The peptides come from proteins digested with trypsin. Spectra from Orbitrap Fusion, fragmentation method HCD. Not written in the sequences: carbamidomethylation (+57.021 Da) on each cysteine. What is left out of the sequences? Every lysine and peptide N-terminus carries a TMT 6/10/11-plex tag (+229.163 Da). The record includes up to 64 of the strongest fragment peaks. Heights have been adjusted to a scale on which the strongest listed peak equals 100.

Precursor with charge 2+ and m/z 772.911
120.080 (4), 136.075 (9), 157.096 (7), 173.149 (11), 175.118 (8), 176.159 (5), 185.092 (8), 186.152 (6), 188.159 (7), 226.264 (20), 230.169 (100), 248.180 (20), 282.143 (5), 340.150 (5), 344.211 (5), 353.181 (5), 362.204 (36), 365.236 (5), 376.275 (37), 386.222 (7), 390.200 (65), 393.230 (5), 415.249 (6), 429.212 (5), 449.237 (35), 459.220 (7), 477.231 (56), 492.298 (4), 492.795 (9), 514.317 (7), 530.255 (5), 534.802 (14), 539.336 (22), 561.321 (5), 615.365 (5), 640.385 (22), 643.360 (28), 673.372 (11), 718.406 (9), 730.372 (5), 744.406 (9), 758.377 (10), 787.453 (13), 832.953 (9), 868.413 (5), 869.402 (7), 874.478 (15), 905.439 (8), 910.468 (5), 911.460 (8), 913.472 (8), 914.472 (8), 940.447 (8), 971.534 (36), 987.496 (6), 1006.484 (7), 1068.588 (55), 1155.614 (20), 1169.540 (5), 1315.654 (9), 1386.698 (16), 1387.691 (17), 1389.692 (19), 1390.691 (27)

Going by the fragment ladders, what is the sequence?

The precursor appears at m/z 772.911 with charge 2+; its neutral mass is 1543.807 Da.

Here is the y series, read from the C-terminus and starting from water plus a proton (19.018):
y1 376.275: +357.257 = K(+229.16)
y2 539.336: +163.061 = Y
y3 640.385: +101.049 = T
y4 787.453: +147.068 = F
y5 874.478: +87.025 = S
y6 971.534: +97.056 = P
y7 1068.588: +97.054 = P
y8 1155.614: +87.026 = S
Spacing between the final y ion and MH+: 389.20 = C(+57.02) with the terminal +229.16

Here is the b series, read from the N-terminus and starting from a proton (1.007):
b1 390.200: +389.193 = C(+57.02) with the terminal +229.16
b2 477.231: +87.031 = S
b ion 758.377: +281.146 = an unresolved gap
b ion 905.439: +147.062 = F
b ion 1006.484: +101.045 = T
b ion 1169.540: +163.056 = Y
MH+ minus water minus the last b ion: 357.26 = K(+229.16)

The peptide assignment is CSPPSFTYK, for which the calculated mass is 1543.811 Da.

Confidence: almost certain, 99%
Peak labels:
mz,ion
120.080,imm F
136.075,imm Y
157.096,int SP-CO
185.092,int SP
230.169,intact tag
282.143,int SPP
362.204,a1
376.275,y1
390.200,b1
429.212,int PPSF
449.237,a2
459.220,b2-H2O
477.231,b2
530.255,int PPSFT
534.802,y7^2
539.336,y2
640.385,y3
730.372,a5
758.377,b5
787.453,y4
874.478,y5
905.439,b6
971.534,y6
1006.484,b7
1068.588,y7
1155.614,y8
1169.540,b8